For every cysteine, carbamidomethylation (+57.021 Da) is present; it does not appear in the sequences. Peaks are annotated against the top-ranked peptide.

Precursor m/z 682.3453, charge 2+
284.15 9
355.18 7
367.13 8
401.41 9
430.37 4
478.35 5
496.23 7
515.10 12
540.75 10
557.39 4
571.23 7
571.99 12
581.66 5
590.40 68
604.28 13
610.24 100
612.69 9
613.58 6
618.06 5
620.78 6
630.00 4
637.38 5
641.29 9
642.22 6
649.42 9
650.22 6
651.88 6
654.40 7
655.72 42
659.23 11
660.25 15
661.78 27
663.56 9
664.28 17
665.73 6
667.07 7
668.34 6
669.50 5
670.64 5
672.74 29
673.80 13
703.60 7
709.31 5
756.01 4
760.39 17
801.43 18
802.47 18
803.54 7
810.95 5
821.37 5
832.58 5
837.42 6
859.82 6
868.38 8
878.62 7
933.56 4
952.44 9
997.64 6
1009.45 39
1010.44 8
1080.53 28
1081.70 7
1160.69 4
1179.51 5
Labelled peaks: none made
Potential peptides: no peptide assigned
Observed mass: 1362.676 Da

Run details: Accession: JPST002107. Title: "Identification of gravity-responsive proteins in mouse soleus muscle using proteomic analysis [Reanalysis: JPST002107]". The biological material was derived from Mus musculus. Digestion enzyme: trypsin. Peptides were fragmented with CID and the spectra were recorded on LTQ Orbitrap Elite. Low-resolution MS/MS; allow 0.5 m/z on fragment masses.